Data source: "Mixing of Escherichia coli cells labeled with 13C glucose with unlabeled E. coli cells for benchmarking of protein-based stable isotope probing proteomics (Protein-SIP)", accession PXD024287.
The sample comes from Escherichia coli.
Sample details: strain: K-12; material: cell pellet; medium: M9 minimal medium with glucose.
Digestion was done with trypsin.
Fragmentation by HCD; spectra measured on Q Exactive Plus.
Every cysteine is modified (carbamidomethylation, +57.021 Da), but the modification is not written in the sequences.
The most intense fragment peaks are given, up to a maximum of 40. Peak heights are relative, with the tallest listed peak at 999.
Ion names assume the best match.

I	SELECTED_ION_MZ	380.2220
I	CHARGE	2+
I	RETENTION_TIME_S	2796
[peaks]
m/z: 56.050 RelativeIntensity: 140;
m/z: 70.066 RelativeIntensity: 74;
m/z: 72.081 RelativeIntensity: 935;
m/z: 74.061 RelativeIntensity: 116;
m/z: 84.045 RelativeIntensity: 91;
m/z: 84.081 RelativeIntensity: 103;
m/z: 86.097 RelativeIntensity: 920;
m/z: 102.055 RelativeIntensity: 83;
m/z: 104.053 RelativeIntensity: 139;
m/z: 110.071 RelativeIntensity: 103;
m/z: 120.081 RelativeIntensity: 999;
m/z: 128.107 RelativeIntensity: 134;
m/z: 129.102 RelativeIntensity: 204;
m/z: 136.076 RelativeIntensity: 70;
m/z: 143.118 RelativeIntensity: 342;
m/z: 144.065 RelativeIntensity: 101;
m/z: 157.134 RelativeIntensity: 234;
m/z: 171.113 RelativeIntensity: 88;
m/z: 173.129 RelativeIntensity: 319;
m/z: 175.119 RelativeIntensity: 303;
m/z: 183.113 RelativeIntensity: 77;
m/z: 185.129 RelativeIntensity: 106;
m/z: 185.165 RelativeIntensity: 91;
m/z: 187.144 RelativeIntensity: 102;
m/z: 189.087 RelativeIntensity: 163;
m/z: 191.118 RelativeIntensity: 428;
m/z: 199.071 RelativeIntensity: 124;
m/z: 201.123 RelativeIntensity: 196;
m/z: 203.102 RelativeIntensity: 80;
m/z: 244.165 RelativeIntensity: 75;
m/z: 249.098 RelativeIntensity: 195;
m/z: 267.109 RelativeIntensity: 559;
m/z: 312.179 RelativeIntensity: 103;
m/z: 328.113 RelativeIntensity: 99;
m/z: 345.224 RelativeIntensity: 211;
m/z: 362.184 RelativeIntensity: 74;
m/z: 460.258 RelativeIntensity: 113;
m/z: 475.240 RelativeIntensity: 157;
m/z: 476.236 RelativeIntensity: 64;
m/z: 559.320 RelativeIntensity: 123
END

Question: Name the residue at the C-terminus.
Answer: R (arginine).

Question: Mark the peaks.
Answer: 175.119 (y1); 345.224 (y3); 559.320 (y5); 201.123 (b2); 183.113 (b2-H2O); 173.129 (a2); 72.081 (immonium V); 74.061 (immonium T); 86.097 (immonium L/I)

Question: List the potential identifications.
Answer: {"VTVDGLR": "95%"}